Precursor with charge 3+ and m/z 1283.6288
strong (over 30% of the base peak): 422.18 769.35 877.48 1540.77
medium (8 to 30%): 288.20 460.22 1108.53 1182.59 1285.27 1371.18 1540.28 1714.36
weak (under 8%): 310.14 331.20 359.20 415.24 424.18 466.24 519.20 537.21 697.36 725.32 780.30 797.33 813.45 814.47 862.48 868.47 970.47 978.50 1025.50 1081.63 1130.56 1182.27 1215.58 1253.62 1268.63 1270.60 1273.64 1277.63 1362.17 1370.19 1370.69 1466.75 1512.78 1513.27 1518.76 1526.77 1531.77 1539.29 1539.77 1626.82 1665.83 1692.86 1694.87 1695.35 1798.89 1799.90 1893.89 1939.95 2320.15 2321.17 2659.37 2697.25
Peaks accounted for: y3 +SC(cam)R = 422.18 | y4 +N(deam) = 537.21 | y6 +PY = 797.33 | y18 = 1893.89 | y19++ +R = 1025.50 | y26++ = 1371.18 | y29++ +PLE = 1540.77 | y32++ +PPD = 1695.35 | y33+++ +R = 1182.59 | b4 = 460.22 | b7 +PPD = 769.35 | b10 +PLE = 1108.53 | b17 = 1799.90 | b18++ +R = 978.50 | b30++ = 1526.77 | b33++ +PYN(deam) = 1714.36 | y4-H2O = 519.20 | y6-NH3 = 780.30 | y26-H2O++ = 1362.17 | y29-H2O++ = 1531.77 | p-H2O+++ = 1277.63 | int. PPD = 310.14 | int. DRPP = 466.24
Sequences that fit:
#1 TSDRPPDPLEPPSLPAERPGPPTPAAAHSIPYN(deam)SC(cam)R [60%]
#2 none of these [40%]

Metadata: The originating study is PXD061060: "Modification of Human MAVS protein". The sample analysed here came from Homo sapiens. Conditions of this sample: strain: HEK293; material: immunoprecipitated MAVS protein gel band; genotype: MAVS overexpression (plasmid transfection); time: 24 h after transfection; extract: MAVS immunoprecipitation, in-gel trypsin digest. Digestion protease: trypsin. Recorded with HCD fragmentation (instrument: Orbitrap Exploris 480).